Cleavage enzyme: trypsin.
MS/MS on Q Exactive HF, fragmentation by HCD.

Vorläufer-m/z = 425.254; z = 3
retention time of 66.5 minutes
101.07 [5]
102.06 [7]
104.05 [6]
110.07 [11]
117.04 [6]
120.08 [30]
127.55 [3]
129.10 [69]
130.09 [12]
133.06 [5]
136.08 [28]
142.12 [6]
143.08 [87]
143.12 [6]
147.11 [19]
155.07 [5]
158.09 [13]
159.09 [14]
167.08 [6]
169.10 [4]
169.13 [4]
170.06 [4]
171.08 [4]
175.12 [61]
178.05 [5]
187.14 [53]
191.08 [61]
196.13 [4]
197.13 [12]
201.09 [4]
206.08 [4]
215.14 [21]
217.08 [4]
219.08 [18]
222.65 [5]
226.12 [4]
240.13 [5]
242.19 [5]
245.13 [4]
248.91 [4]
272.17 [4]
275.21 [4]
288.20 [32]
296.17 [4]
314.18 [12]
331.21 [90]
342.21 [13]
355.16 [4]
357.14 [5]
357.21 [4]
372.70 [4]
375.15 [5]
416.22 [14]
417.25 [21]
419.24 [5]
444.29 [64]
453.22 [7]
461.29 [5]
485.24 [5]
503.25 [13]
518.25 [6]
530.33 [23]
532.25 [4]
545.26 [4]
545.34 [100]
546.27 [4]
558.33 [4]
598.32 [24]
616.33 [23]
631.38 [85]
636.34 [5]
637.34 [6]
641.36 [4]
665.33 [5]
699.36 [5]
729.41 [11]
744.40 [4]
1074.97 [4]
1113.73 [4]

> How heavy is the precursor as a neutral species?
From (m/z − 1.00728) × 3 we get 1272.740 Da.

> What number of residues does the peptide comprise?
12 residues long.

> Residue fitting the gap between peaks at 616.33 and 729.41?
Delta = 113.08; match: leucine or isoleucine (L/I) (residue mass 113.08).

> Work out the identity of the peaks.
175.12 y1 +R, 331.21 y3 +GV, 444.29 y4 +L, 222.65 y4²⁺, 545.34 y5 +T, 242.19 b2 +IK, 357.21 b3 +D, 616.33 b6 +TGT, 729.41 b7 +I, 158.09 y1-NH3, 314.18 y3-NH3, 598.32 b6-H2O, 419.24 prec-H2O³⁺, 375.15 int DTGT

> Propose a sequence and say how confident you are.
IKDTGTITLGVR
Reliability: 0.99

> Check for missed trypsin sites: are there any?
1 altogether: after K2.

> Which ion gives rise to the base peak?
The m/z 545.34 peak is y5, meaning the last 5 residues (TLGVR), charge 1+.

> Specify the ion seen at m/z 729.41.
m/z 729.41 is labelled b7, which refers to the first 7 residues (IKDTGTI), charge 1+.